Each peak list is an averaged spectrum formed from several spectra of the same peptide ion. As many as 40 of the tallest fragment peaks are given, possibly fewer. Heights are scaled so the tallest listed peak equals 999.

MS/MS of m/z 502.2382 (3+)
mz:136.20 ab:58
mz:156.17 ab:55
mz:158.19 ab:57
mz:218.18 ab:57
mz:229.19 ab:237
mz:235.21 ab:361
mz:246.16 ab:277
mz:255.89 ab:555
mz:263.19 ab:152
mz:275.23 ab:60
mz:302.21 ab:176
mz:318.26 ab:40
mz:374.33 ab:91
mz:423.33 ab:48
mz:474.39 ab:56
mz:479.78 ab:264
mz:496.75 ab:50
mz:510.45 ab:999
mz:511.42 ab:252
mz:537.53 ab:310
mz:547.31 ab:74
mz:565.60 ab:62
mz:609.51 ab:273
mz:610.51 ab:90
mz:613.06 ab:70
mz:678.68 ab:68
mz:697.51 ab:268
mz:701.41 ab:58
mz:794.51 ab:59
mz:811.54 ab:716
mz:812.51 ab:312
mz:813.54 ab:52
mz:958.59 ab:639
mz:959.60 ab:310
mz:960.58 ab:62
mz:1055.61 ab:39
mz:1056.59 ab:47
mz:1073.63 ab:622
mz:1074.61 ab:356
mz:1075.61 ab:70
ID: MNWDFDSVHVVR, very high
PTMs: none
Share of listed intensity explained: 78%
Residues whose order the peaks leave open: M1-N2, D6-S7, H9-R12
Ion assignments: {"158.19": "y1-NH3", "218.18": "a2", "229.19": "b2-NH3", "246.16": "b2", "255.89": "y4^2", "479.78": "y8^2", "510.45": "y4", "511.42": "y4+i", "537.53": "y9^2", "547.31": "b4", "609.51": "y5", "610.51": "y5+i", "794.51": "y7-NH3", "811.54": "y7", "812.51": "y7+i", "958.59": "y8", "959.60": "y8+i", "1055.61": "y9-H2O", "1056.59": "y9-NH3", "1073.63": "y9", "1074.61": "y9+i"}

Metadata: Taxonomy: Zea mays. Tandem mass spectra were obtained by HCD. Fragment m/z values are accurate only to about 0.5.